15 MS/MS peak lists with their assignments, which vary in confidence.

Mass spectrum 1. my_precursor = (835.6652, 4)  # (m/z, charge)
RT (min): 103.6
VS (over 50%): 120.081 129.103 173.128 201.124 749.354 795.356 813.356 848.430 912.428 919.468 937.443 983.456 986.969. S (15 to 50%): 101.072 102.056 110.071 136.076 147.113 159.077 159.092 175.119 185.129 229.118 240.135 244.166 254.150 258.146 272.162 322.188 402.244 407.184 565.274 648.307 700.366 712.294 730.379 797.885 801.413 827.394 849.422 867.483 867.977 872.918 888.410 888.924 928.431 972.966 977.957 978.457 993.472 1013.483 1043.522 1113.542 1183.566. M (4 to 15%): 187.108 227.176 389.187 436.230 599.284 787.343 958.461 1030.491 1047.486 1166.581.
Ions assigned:
ion	m/z
a1	102.06
imm(F)	120.08
int(AS)	159.08
int(SL-CO)	173.13
y1	175.12
int(LA)	185.13
int(SL)	201.12
int(LI)	227.18
int(DL)	229.12
b2-H2O	240.14
int(LAS-H2O)	254.15
b2	258.15
int(LAS)	272.16
y2	322.19
b3	389.19
y6 2+	407.18
y3	436.23
y4	565.27
b5-H2O	599.28
y5-CH4SO	648.31
b6	730.38
y6-CH4SO	749.35
y6-H2O	795.36
y6	813.36
b7-H2O	827.39
y7-CH4SO	848.43
b15 2+	872.92
y7	912.43
y8-CH4SO	919.47
b16-H2O 2+	928.43
b16 2+	937.44
b17-H2O 2+	977.96
b17-NH3 2+	978.46
y8	983.46
b17 2+	986.97
b18 2+	1043.52
b20-H2O 2+	1113.54
y10	1183.57
Best match: EKMDLIDLEDDKIDAEVLASLAVTM[Oxidation]ENFR, probability 99%
Mods: oxidation on M25
Monoisotopic mass: 3338.6262 Da
Precursor mass error: +1.7 ppm
Backbone bonds with an ion: 15 of 28
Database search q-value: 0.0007

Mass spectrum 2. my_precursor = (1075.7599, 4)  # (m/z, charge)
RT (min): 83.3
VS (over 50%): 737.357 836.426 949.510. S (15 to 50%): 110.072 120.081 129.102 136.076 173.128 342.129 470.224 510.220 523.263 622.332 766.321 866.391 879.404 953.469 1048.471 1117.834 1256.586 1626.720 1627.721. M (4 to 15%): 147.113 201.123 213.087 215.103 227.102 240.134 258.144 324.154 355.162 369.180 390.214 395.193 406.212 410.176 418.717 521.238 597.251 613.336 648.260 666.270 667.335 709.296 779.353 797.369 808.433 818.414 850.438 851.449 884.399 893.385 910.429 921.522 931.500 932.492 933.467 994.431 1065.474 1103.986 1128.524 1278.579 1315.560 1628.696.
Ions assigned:
ion	m/z
imm(H)	110.07
y1-H2O	129.10
imm(Y)	136.08
y1	147.11
int(SI-CO)	173.13
int(SI)	201.12
int(PD)	213.09
int(VD)	215.10
int(PE)	227.10
y2-NH3	258.14
int(PPE)	324.15
int(PDE)	342.13
b7 2+	369.18
int(PPEA)	395.19
y3	406.21
b4	410.18
b8 2+	418.72
int(PDEK)	470.22
int(PPEAD)	510.22
y4	521.24
b5	523.26
int(PPEADS)	597.25
b6	622.33
y6	709.30
b7	737.36
y7	766.32
a8	808.43
b8-H2O	818.41
b8	836.43
y8	879.40
b9-H2O	931.50
b9-NH3	932.49
b9	949.51
y9	994.43
y19 2+	1048.47
y10	1065.47
y20-NH3 2+	1103.99
y31 3+	1117.83
y12	1315.56
y15	1626.72
y30 2+	1627.72
Best match: HSNALVDVLPPEADSSISMLQPDEKPDVSYADIGGMDMQK, probability 90%
Mods: none
Monoisotopic mass: 4299.0021 Da
Precursor mass error: +1.9 ppm
Backbone bonds with an ion: 18 of 39
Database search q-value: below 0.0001

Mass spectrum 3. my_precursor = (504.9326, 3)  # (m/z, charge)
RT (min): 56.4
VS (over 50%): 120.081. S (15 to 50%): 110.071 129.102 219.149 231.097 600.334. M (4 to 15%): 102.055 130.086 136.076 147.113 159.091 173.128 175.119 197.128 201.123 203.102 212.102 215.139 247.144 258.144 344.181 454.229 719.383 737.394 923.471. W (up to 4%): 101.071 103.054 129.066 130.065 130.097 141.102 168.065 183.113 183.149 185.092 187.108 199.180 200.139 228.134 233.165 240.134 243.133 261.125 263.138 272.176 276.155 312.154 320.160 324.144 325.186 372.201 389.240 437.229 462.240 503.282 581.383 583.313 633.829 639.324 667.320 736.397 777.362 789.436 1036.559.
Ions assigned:
ion	m/z
imm(E)	102.06
imm(H)	110.07
imm(F)	120.08
y1-H2O	129.10
y1-NH3	130.09
y1	147.11
imm(W)	159.09
int(VT-CO)	173.13
int(VT-H2O)	183.11
int(NI-CO)	200.14
int(VT)	201.12
int(TE-CO)	203.10
int(PN)	212.10
int(EI-CO)	215.14
a2	219.15
int(NI)	228.13
int(TE)	231.10
int(EI)	243.13
b2	247.14
y2-H2O	258.14
y2	276.16
int(WH)	324.14
int(PNI)	325.19
int(TEI)	344.18
y3	389.24
int(IWH)	437.23
int(PNIE)	454.23
y7 2+	462.24
y4	503.28
y5	600.33
y10 2+	633.83
y6-H2O	719.38
y6	737.39
y7	923.47
y8	1036.56
Best match: FVTEIWHPNIEK, probability 99%
Mods: none
Monoisotopic mass: 1511.7773 Da
Precursor mass error: -0.9 ppm
Backbone bonds with an ion: 9 of 11
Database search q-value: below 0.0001

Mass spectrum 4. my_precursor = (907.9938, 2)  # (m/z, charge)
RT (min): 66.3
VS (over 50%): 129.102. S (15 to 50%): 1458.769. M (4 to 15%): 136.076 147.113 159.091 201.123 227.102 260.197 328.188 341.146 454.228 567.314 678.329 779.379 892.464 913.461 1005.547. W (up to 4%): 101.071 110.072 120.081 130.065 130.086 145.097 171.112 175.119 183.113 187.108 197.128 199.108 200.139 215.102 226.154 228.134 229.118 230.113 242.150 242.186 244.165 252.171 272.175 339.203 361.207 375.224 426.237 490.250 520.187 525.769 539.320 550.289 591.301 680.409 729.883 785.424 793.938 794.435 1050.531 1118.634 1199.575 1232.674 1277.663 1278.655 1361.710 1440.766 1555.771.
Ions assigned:
ion	m/z
y1-H2O	129.10
y1-NH3	130.09
y1	147.11
a2	201.12
b2	229.12
y2-H2O	242.19
y2	260.20
b3-H2O	339.20
int(PEN)	341.15
y3	375.22
int(PENI)	454.23
y4	490.25
int(PENIL)	567.31
y5	591.30
y6	678.33
y13 2+	729.88
y7	779.38
y14-NH3 2+	785.42
y14 2+	793.94
y14 2+ isotope	794.44
y8	892.46
y9	1005.55
y10	1118.63
y11	1232.67
y12	1361.71
b13	1440.77
y13	1458.77
b14	1555.77
Best match: DLKPENILLTSTDDLK, probability 99%
Mods: none
Monoisotopic mass: 1813.9673 Da
Precursor mass error: +3.2 ppm
Backbone bonds with an ion: 14 of 15
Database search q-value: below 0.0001
From protein: Aurora kinase B (aurB, Q9VKN7)

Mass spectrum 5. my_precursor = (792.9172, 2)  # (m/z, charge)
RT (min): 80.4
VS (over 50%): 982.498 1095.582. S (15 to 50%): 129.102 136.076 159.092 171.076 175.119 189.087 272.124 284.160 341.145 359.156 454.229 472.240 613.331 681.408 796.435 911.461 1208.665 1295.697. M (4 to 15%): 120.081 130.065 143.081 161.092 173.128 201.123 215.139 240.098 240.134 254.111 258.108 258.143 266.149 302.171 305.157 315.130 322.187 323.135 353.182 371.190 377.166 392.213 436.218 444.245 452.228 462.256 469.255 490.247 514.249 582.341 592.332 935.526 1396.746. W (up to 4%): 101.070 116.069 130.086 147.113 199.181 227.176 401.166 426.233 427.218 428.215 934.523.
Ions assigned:
ion	m/z
imm(F)	120.08
a2	161.09
b2-H2O	171.08
int(SI-CO)	173.13
y1	175.12
b2	189.09
int(II-CO)	199.18
int(SI)	201.12
int(II)	227.18
b3-H2O	272.12
int(TSI-H2O)	284.16
int(TSI)	302.17
y2-NH3	305.16
y2	322.19
b4-H2O	359.16
b4	377.17
int(ADDV)	401.17
y3-NH3	452.23
a5	462.26
y3	469.26
b5-H2O	472.24
b5	490.25
y4	582.34
y5	681.41
y6	796.44
y7	911.46
y8	982.50
y9	1095.58
y10	1208.67
y11	1295.70
y12	1396.75
Best match: TSTSIIADDVLFFR, probability 99%
Mods: none
Monoisotopic mass: 1583.8195 Da
Precursor mass error: +0.2 ppm
Backbone bonds with an ion: 12 of 13
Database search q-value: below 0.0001
From protein: Single-stranded DNA-binding protein, mitochondrial (mtSSB, P54622)

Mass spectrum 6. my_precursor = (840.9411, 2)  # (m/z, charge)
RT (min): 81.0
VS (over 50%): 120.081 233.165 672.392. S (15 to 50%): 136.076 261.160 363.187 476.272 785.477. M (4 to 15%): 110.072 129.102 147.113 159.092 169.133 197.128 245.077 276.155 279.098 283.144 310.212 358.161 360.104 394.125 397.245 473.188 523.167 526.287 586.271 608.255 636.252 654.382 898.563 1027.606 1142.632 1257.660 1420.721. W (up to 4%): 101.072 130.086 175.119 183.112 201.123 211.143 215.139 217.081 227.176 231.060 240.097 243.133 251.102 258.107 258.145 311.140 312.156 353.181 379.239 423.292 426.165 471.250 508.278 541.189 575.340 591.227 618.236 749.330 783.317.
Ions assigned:
ion	m/z
imm(F)	120.08
y1-H2O	129.10
y1-NH3	130.09
imm(Y)	136.08
y1	147.11
int(PV-CO)	169.13
int(LS-H2O)	183.11
int(PV)	197.13
int(LS)	201.12
int(IP)	211.14
int(EL-CO)	215.14
int(SE)	217.08
int(LI)	227.18
int(DD)	231.06
a2	233.17
int(EL)	243.13
int(DE)	245.08
int(YD-CO)	251.10
y2-H2O	258.15
b2	261.16
y2	276.16
int(YD)	279.10
int(FY-CO)	283.14
int(IPV)	310.21
int(FY)	311.14
int(DEL)	358.16
int(DDE)	360.10
y3	363.19
int(YDD)	394.13
int(PVLS)	397.25
int(FYD)	426.17
int(DDEL)	473.19
y4	476.27
int(YDDE)	523.17
int(PVLSE)	526.29
int(FYDD)	541.19
y5	575.34
y6-H2O	654.38
y6	672.39
b6	783.32
y7	785.48
y8	898.56
y9	1027.61
y10	1142.63
y11	1257.66
y12	1420.72
Best match: LFYDDELIPVLSEK, probability 99%
Mods: none
Monoisotopic mass: 1679.8658 Da
Precursor mass error: +1.1 ppm
Backbone bonds with an ion: 12 of 13
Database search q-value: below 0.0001

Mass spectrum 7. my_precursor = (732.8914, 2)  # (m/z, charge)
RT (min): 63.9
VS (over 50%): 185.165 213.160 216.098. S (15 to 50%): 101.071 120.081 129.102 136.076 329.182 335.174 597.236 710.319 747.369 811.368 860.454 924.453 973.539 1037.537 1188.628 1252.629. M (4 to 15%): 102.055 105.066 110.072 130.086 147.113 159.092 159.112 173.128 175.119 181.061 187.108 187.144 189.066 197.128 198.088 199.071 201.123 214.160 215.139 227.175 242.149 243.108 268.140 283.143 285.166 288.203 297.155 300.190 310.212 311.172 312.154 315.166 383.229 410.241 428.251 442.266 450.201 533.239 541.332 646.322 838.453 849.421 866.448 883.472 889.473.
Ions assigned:
ion	m/z
imm(Q)	101.07
y1-H2O	129.10
y1-NH3	130.09
y1	147.11
int(VS-CO)	159.11
a2	185.17
int(VS)	187.11
int(LT-CO)	187.14
int(LT-H2O)	197.13
int(SQ-H2O)	198.09
b2	213.16
int(LT)	215.14
int(SQ)	216.10
int(LL)	227.18
int(QL)	242.15
int(VSQ-H2O)	297.16
b3	300.19
int(SQL-H2O)	311.17
int(VSQ)	315.17
int(SQL)	329.18
y3	335.17
b4-H2O	410.24
b4	428.25
int(SQLL)	442.27
y4	450.20
y5-CH4SO	533.24
b5	541.33
y5	597.24
y6-CH4SO	646.32
y6	710.32
y7-CH4SO	747.37
y7	811.37
y8-CH4SO	860.45
y8	924.45
y9-CH4SO	973.54
y9	1037.54
y11-CH4SO	1188.63
y11	1252.63
Best match: IVSQLLTLM[Oxidation]DGMK, probability 99%
Mods: oxidation on M9
Monoisotopic mass: 1463.7728 Da
Precursor mass error: -3.1 ppm
Backbone bonds with an ion: 10 of 12
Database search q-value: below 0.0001

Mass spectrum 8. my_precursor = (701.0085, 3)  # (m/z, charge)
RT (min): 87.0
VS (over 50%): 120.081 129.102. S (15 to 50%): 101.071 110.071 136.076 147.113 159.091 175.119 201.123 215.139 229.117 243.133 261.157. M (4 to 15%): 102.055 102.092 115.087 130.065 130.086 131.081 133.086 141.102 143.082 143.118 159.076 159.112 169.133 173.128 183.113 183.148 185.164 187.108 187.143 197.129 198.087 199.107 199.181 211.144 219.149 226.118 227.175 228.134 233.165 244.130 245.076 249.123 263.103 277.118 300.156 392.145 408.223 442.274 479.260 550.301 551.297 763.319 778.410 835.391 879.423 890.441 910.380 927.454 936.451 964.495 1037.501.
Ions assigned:
ion	m/z
imm(Q)	101.07
imm(E)	102.06
imm(F)	120.08
y1-H2O	129.10
y1-NH3	130.09
y2 2+	131.08
y1	147.11
a2	215.14
b2	243.13
y2-NH3	244.13
y2	261.16
int(DIA)	300.16
int(FED)	392.15
y3	408.22
y4	479.26
y5	550.30
b6	763.32
y7	778.41
b7	910.38
Best match: IEEFEDFVQSVDIAAFNK, probability 99%
Mods: none
Monoisotopic mass: 2100.0052 Da
Precursor mass error: -0.7 ppm
Backbone bonds with an ion: 9 of 17
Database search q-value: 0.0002
From protein: Probable elongation factor 1-beta (eEF1beta, O96827)

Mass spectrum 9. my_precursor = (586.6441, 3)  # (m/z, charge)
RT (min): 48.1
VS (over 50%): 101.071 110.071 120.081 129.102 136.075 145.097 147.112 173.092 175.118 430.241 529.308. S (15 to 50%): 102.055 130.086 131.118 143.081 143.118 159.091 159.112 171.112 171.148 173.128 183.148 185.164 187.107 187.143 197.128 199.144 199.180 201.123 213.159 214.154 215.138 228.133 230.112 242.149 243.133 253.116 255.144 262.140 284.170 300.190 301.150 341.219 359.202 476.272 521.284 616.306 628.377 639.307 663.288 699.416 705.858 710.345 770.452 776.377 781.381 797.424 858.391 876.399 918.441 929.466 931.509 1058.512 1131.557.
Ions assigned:
ion	m/z
imm(Q)	101.07
imm(E)	102.06
imm(H)	110.07
y1-H2O	129.10
y1-NH3	130.09
a2	145.10
y1	147.11
b2	173.09
y2	284.17
b3	301.15
y11 2+	616.31
y5	639.31
y6	710.35
y7	781.38
y8	918.44
Best match: TAQLIEALHAAPEEHK, probability 99%
Mods: none
Monoisotopic mass: 1756.9108 Da
Precursor mass error: -0.2 ppm
Backbone bonds with an ion: 9 of 15
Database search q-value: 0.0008
From protein: tRNA (cytosine(34)-C(5))-methyltransferase (Nsun2, Q9W4M9)

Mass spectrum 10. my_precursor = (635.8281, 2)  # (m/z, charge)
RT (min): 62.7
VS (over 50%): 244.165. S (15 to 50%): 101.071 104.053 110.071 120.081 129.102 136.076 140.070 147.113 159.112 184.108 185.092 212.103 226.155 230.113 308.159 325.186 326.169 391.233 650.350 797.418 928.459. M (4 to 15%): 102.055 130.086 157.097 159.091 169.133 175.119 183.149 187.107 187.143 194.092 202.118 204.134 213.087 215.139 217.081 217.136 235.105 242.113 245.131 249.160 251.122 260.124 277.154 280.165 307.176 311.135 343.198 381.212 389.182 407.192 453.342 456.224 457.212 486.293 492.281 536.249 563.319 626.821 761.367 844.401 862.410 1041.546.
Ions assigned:
ion	m/z
a1	101.07
imm(M)	104.05
imm(F)	120.08
y1-H2O	129.10
y1-NH3	130.09
y1	147.11
int(TL-CO)	187.14
a2	202.12
b2-H2O	212.10
b2-NH3	213.09
int(TL)	215.14
int(LM-CO)	217.14
y2-H2O	226.16
b2	230.11
int(SAT-H2O)	242.11
y2	244.17
int(LM)	245.13
int(SAT)	260.12
b3-H2O	325.19
b3-NH3	326.17
b3	343.20
y3	391.23
int(FSAT)	407.19
b4-H2O	456.22
b4-NH3	457.21
y4	492.28
y5	563.32
p-H2O 2+	626.82
y6	650.35
b7-H2O	761.37
y7	797.42
b8-H2O	862.41
y8	928.46
y9	1041.55
Best match: QTLMFSATFPK, probability 99%
Mods: none
Monoisotopic mass: 1269.6427 Da
Precursor mass error: -0.9 ppm
Backbone bonds with an ion: 9 of 10
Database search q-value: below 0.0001

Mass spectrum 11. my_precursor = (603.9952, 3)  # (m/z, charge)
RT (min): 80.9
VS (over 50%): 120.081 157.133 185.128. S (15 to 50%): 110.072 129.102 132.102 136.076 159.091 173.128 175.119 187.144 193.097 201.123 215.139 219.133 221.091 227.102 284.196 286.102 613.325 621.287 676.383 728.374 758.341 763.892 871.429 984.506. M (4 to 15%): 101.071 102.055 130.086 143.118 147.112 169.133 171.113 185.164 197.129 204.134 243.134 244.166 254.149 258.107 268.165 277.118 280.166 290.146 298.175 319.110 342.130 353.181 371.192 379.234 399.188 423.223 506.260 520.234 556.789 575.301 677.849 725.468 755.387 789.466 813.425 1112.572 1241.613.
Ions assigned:
ion	m/z
imm(Q)	101.07
imm(E)	102.06
imm(H)	110.07
a2	157.13
y1	175.12
b2	185.13
b3	284.20
y2	290.15
int(LEQ-H2O)	353.18
int(LEQ)	371.19
y4	520.23
y9 2+	556.79
y5	621.29
y11 2+	677.85
y12 2+	728.37
y13-NH3 2+	755.39
y6	758.34
y13 2+	763.89
y14 2+	813.43
y7	871.43
y8	984.51
y9	1112.57
y10	1241.61
Best match: ALVATLEQILHTTEDR, probability 99%
Mods: none
Monoisotopic mass: 1808.9632 Da
Precursor mass error: +0.3 ppm
Backbone bonds with an ion: 13 of 15
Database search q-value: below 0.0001
From protein: Endoribonuclease Dcr-1 (Dcr-1, Q9VCU9)

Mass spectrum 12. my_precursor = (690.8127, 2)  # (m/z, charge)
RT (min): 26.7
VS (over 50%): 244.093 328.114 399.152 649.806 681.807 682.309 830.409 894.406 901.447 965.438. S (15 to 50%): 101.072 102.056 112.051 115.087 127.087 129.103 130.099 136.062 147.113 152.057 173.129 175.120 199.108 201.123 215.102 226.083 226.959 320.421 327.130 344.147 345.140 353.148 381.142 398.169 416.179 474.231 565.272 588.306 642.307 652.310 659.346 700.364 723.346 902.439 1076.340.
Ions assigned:
ion	m/z
a1	101.07
y1	175.12
b2-H2O	226.08
b2	244.09
b3-H2O	327.13
b3-NH3	328.11
b3	345.14
b4-H2O	398.17
b4-NH3	399.15
b4	416.18
y10-H2O 2+	474.23
y5	565.27
y6-CH4SO	588.31
y6	652.31
y7-CH4SO	659.35
p-H2O 2+	681.81
p-NH3 2+	682.31
y7	723.35
y9-CH4SO	830.41
y9	894.41
y10-CH4SO	901.45
y10	965.44
Best match: QDTAAGNASSGM[Oxidation]VR, probability 99%
Mods: oxidation on M12
Monoisotopic mass: 1379.6099 Da
Precursor mass error: +0.7 ppm
Backbone bonds with an ion: 8 of 13
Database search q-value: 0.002

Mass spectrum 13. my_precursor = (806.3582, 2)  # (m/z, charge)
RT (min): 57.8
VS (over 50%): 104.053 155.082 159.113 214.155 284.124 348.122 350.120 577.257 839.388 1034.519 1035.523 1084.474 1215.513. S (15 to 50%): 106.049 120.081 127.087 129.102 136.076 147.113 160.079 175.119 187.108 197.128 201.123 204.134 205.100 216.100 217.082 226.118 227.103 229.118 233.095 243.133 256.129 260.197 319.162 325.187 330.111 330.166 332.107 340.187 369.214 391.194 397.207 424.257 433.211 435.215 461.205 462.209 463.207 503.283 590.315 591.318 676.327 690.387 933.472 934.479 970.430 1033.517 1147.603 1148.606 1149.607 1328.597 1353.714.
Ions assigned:
ion	m/z
imm(M)	104.05
a2	127.09
imm(Y)	136.08
b2	155.08
y1	175.12
a3	256.13
b3	284.12
int(PEL)	340.19
a4	369.21
y3	391.19
b4	397.21
y5	577.26
y6	676.33
y7	839.39
y8	970.43
y9	1084.47
y10	1215.51
y11	1328.60
Best match: GPELMNMYVGESER, probability 99%
Mods: none
Monoisotopic mass: 1610.7069 Da
Precursor mass error: -3.1 ppm
Backbone bonds with an ion: 10 of 13
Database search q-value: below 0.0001
From protein: Smallminded, isoform A (smid, Q9VS62)

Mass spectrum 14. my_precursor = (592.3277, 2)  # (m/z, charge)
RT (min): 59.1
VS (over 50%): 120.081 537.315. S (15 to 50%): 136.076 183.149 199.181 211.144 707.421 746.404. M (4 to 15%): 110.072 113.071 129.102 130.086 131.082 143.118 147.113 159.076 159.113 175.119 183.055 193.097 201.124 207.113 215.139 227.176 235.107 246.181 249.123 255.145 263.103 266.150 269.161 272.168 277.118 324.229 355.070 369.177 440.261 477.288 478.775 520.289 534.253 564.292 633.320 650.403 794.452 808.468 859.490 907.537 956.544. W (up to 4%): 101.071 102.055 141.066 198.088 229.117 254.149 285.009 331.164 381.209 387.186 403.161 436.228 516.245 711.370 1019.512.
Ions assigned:
ion	m/z
imm(F)	120.08
y1	175.12
a2	235.11
y2-NH3	255.15
b2	263.10
int(PPA)	266.15
y5 2+	269.16
y2	272.17
int(DLTG)	387.19
y4	440.26
b5-H2O	516.25
y5-NH3	520.29
b5	534.25
y5	537.32
y6	650.40
y7	707.42
y8	808.47
Best match: FDLTGIPPAPR, probability 30%; alternatively something else, probability 70%

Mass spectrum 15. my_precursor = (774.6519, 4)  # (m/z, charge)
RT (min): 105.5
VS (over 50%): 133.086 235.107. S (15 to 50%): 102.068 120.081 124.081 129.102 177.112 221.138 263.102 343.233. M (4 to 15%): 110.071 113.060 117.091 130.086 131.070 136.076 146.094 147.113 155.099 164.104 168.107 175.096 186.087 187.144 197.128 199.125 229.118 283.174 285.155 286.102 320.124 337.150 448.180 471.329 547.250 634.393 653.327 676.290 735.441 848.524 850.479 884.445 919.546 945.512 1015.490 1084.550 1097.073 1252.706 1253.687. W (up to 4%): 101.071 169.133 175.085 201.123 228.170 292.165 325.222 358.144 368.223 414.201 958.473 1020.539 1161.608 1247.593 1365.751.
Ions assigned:
ion	m/z
imm(Q)	101.07
imm(H)	110.07
imm(F)	120.08
y1-H2O	129.10
y1-NH3	130.09
imm(Y)	136.08
y1	147.11
y2-H2O	228.17
a2	235.11
b2	263.10
int(GQV)	285.16
b3	320.12
y3-H2O	325.22
y3	343.23
int(PEM)	358.14
y6 2+	368.22
int(GQVE)	414.20
b4	448.18
y4	471.33
b5	547.25
y5	634.39
b6	676.29
y6	735.44
y7	848.52
b18 2+	1015.49
y19 2+	1097.07
y11	1252.71
Best match: DFGQVEVKPEMIGHYLGEFALTYKPVK, probability 99%
Mods: none
Monoisotopic mass: 3094.5838 Da
Precursor mass error: -1.7 ppm
Backbone bonds with an ion: 14 of 26
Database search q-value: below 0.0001
From protein: 40S ribosomal protein S15 (RpS15, Q7JZW2)

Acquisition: Sampled organism(s): Drosophila melanogaster. The proteins underwent trypsin digestion. Spectra were acquired by HCD fragmentation; the instrument was Q Exactive.